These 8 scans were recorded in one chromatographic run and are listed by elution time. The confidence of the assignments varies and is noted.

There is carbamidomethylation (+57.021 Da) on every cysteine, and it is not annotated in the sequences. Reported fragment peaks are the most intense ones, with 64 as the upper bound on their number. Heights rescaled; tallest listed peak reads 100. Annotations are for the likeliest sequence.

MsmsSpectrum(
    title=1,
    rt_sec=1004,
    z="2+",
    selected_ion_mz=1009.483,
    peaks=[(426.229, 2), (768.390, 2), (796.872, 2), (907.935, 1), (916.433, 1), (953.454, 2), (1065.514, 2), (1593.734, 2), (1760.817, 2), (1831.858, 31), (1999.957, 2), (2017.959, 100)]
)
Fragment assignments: 426.229 = y5; 768.390 = b8; 796.872 = b16(2+); 916.433 = b19(2+); 953.454 = y10; 1065.514 = b11; 1760.817 = b18; 1831.858 = b19; 2017.959 = parent
Hits:
#1 APAAEAEKPAEPAEETPAAPA - 90%
Modifications: none
Elemental formula: C87H136N22O33
Protein: 14-3-3 domain-containing protein (PDIGIT_LOCUS14638, A0A9W4UV05)
Order taken from the database: A1-K8, P9-E11, P12-T16, P17-A18, P20-A21

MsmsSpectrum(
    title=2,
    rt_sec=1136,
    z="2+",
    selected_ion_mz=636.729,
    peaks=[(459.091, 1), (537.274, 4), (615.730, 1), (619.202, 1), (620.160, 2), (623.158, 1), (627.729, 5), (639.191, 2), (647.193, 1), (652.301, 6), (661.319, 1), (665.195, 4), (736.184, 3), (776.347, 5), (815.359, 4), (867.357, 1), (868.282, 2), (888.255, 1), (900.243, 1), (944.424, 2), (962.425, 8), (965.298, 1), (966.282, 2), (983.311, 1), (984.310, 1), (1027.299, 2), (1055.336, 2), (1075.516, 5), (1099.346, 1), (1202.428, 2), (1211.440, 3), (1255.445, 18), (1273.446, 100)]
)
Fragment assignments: 537.274 = y4; 627.729 = parent-H2O(2+); 652.301 = y5; 736.184 = b6; 815.359 = y6; 965.298 = y7-H2O; 966.282 = y7-NH3; 983.311 = y7; 1027.299 = b8
Hits:
#1 AFADYDYQAR plus an iron(III) ion in place of three protons (+52.911 Da), site not determined - 40%

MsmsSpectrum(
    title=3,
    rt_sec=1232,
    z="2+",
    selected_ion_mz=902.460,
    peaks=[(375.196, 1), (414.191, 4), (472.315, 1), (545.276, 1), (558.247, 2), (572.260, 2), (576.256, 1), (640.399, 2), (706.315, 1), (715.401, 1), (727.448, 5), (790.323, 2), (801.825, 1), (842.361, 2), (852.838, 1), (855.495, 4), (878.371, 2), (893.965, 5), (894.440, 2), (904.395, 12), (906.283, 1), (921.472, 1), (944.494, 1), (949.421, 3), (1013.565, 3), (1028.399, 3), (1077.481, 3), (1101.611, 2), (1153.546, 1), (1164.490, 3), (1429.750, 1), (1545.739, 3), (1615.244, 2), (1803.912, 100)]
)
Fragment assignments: 414.191 = b5-H2O; 472.315 = y4; 558.247 = b7-H2O; 576.256 = b7; 640.399 = y6; 727.448 = y7; 855.495 = y8; 878.371 = b10; 893.965 = parent-NH3(2+); 949.421 = b11; 1013.565 = y10; 1077.481 = b12; 1164.490 = b13; 1429.750 = y15; 1803.912 = parent
Hits:
#1 SSSIGGSQSSAQSPALLAR - 90%
Modifications: none
Elemental formula: C73H126N24O29
Protein: DASH complex subunit DAD2 (PDIGIT_LOCUS11519, A0A9W4XUR2)
Order taken from the database: S1-I4, G5-S7, Q8-S9, P14-A15, L16-R19

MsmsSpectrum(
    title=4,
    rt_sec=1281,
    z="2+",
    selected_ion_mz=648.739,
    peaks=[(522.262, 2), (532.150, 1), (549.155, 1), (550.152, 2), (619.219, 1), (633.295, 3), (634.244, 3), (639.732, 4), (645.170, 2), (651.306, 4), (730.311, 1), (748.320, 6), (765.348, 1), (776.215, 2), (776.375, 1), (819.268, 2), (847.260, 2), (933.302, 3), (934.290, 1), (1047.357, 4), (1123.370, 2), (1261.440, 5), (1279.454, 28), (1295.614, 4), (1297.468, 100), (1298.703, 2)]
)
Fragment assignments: 522.262 = y4; 633.295 = y5-H2O; 639.732 = parent-H2O(2+); 651.306 = y5; 748.320 = y6-NH3; 765.348 = y6; 933.302 = y7
Hits:
#1 SYIDNEAEFR, carrying an iron(III) ion in place of three protons (+52.911 Da) at an undetermined site - 40%

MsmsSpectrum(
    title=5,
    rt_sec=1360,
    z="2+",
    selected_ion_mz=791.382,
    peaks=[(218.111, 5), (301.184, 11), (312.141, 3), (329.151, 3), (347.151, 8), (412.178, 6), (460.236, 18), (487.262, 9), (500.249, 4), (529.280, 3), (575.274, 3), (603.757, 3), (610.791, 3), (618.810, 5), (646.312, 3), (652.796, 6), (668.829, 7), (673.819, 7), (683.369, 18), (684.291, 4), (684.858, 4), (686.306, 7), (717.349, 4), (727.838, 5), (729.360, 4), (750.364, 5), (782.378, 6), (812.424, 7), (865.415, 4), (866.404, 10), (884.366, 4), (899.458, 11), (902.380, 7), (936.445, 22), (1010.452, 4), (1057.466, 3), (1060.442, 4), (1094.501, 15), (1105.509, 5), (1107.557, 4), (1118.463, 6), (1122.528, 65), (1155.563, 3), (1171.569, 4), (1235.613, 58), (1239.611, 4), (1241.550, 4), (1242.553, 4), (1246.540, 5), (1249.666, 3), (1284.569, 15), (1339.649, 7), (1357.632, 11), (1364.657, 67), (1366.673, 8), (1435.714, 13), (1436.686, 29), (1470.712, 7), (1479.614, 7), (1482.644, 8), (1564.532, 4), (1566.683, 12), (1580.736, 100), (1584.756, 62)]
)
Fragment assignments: 218.111 = y2; 329.151 = y3-H2O; 347.151 = y3; 460.236 = y4; 500.249 = AWLE internal; 646.312 = y5; 673.819 = b12-H2O(2+); 717.349 = y6; 782.378 = parent-H2O(2+); 865.415 = b8; 936.445 = b9; 1105.509 = b10-NH3; 1122.528 = b10; 1235.613 = b11; 1241.550 = y11; 1242.553 = y11+i; 1364.657 = b12; 1435.714 = b13
Hits:
#1 IVQHTNGDAWLEAQ - 99%
Modifications: none
Elemental formula: C69H104N20O23
Protein: Iron-sulfur cluster biogenesis chaperone, mitochondrial (PDIGIT_LOCUS10318, A0A9W4UK86)
Order taken from the database: I1-Q3, H4-D8

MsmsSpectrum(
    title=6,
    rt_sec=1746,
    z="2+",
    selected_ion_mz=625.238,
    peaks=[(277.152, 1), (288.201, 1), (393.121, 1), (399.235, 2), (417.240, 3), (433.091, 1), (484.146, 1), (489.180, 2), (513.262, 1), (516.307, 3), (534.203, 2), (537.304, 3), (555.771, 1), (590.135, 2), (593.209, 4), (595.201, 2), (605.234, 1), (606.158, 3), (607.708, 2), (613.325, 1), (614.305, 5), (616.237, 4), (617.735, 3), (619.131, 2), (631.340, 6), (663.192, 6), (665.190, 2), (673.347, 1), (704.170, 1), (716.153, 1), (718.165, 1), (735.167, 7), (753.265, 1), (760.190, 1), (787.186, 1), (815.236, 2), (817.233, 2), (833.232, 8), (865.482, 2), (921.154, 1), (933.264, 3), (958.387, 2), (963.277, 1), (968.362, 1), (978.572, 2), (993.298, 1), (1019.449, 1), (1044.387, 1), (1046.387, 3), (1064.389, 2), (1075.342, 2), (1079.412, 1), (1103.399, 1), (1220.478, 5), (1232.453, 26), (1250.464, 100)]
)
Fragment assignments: 288.201 = y2; 399.235 = y3-H2O; 417.240 = y3; 516.307 = y4; 613.325 = y5-H2O; 614.305 = y5-NH3; 616.237 = parent-H2O(2+); 619.131 = b4; 631.340 = y5; 716.153 = b5-H2O; 815.236 = b6-H2O; 833.232 = b6; 1075.342 = b8
Hits:
#1 WSYEDVEIR with an iron(III) ion in place of three protons (+52.911 Da) (unlocalised) - 90%
Protein: Small ribosomal subunit protein uS7 domain-containing protein (PDIGIT_LOCUS9703, A0A9W4UJR7)

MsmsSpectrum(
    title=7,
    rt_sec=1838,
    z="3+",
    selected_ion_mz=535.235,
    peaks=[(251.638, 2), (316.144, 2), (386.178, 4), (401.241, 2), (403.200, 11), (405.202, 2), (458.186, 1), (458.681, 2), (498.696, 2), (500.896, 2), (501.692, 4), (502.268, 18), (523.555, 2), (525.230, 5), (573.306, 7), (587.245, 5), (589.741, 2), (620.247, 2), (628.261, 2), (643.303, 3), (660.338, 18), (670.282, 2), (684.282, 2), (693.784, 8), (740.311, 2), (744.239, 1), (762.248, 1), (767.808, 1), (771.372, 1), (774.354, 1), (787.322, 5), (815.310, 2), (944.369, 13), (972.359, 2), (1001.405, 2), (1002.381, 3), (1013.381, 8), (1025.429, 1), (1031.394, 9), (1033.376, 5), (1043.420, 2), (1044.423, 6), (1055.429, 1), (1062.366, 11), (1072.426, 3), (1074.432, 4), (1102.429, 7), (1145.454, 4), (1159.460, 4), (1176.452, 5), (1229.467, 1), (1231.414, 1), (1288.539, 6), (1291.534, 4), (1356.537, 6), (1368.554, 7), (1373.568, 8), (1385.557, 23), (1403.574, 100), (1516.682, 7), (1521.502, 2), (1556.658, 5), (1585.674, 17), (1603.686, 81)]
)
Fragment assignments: 251.638 = y4(2+); 316.144 = b3; 386.178 = y3-NH3; 403.200 = y3; 502.268 = y4; 573.306 = y5; 643.303 = y6-NH3; 660.338 = y6; 693.784 = y12-NH3(2+); 944.369 = b8; 1013.381 = b9-H2O; 1031.394 = b9; 1062.366 = y9; 1102.429 = b10; 1288.539 = y11; 1385.557 = y12-H2O; 1403.574 = y12; 1516.682 = y13; 1603.686 = parent
Hits:
#1 SIDLIGYESAVNNR + an iron(III) ion in place of three protons (+52.911 Da) (site open) - 90%
Protein: Mitochondrial phosphate carrier protein (PDIGIT_LOCUS9679, A0A9W4XT27)

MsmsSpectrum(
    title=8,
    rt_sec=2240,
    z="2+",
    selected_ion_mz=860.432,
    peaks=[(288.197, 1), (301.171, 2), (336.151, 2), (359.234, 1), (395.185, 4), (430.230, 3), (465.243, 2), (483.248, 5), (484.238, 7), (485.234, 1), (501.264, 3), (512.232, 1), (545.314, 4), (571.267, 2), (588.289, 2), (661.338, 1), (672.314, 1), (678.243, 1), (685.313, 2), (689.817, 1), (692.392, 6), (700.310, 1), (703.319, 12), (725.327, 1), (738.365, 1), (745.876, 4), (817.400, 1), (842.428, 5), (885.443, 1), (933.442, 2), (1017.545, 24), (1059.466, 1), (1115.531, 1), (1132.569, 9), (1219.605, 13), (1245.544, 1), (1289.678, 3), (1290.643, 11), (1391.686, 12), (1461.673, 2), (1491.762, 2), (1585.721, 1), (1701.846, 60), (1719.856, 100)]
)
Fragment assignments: 288.197 = y2; 359.234 = y3; 430.230 = b4; 483.248 = b5-H2O; 484.238 = b5-NH3; 501.264 = b5; 545.314 = y4; 571.267 = b6-NH3; 588.289 = b6; 685.313 = b7-H2O; 692.392 = y5; 703.319 = b7; 745.876 = y13(2+); 1017.545 = y8; 1115.531 = y9-NH3; 1132.569 = y9; 1219.605 = y10; 1290.643 = y11; 1391.686 = y12; 1719.856 = parent
Hits:
#1 QTVTASDPDLFWAIR - 99%
Modifications: none
Elemental formula: C78H118N20O24
Protein: FAD-binding PCMH-type domain-containing protein (PDIGIT_LOCUS3273, A0A9W4U6C0)
Order taken from the database: Q1-T2, P8-L10, I14-R15

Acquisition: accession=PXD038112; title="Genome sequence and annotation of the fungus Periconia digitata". Sample: Periconia digitata. Sample conditions: strain: Y3 (CNCM I-4278); material: mycelium. Enzyme: trypsin. Note that the instrument was timsTOF Pro.